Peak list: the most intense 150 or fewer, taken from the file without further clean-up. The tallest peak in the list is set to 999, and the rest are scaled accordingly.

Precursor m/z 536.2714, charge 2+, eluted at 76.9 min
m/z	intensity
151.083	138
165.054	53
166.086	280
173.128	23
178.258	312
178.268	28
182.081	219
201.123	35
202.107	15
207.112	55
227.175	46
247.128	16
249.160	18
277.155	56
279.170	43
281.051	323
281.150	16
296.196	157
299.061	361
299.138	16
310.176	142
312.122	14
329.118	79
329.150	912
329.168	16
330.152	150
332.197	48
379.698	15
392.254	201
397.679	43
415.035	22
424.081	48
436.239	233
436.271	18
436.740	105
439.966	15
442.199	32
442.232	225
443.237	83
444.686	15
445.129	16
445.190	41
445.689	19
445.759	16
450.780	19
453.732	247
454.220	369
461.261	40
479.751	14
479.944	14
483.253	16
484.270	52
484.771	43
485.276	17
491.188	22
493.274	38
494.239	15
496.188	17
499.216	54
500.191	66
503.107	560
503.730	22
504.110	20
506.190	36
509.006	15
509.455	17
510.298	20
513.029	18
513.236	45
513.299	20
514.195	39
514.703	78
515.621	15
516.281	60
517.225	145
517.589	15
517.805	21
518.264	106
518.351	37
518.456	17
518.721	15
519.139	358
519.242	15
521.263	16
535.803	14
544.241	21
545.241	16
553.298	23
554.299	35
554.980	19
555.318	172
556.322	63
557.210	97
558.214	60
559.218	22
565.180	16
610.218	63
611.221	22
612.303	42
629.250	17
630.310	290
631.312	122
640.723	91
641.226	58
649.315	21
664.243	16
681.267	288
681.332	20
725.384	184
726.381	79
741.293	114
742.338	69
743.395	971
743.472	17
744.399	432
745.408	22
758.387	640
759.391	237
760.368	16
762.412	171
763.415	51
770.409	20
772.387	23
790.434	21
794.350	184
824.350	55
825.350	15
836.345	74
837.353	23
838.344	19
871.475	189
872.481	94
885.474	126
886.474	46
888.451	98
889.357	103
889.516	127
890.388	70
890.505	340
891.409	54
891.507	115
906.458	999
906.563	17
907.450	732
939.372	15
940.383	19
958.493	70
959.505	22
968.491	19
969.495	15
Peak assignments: 906.458 = b8, 743.395 = b7, 329.150 = y2, 744.399 = b7+i, 630.310 = b6, 166.086 = y1, 442.232 = y3, 725.384 = b7-H2O, 555.318 = y4, 330.152 = y2+i, 517.225 = b5, 631.312 = b6+i, 888.451 = b8-H2O, 443.237 = y3+i, 726.381 = b7-H2O+i, 556.322 = y4+i, 499.216 = b5-H2O, 612.303 = b6-H2O, 745.408 = b7+2i, 770.409 = y6
Interpretation: TEASQLLYF
ID confidence: very high
Chemical formula: C50H74N10O16
Calculated monoisotopic mass: 1070.5284 Da
Mass error: -0.2 ppm
Matched intensity: 34%
Bond coverage: 5 of 8
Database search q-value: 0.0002
From protein: Dedicator of cytokinesis protein 9 (DOCK9, Q9BZ29)
Location: 1495-1503
Protein's organism: Homo sapiens
Apparently also in the isolation window: SM[Oxidation]FNGQLLF (2+, m/z 536.76): 279.170 = y2, 392.254 = y3, 496.188 = b4, 681.267 = b6, 794.350 = b7

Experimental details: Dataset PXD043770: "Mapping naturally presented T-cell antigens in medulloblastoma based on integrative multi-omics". Taxonomy: Homo sapiens. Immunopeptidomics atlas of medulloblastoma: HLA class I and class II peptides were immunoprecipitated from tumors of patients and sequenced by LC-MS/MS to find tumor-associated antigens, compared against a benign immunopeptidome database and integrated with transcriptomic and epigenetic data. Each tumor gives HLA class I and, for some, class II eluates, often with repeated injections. Sample conditions: material: brain tumor tissue; clinical group: medulloblastoma; extract: HLA class I immunoprecipitation (W6/32). No protease was used to prepare these peptides. How were the spectra acquired? On Orbitrap Fusion Lumos, using CID.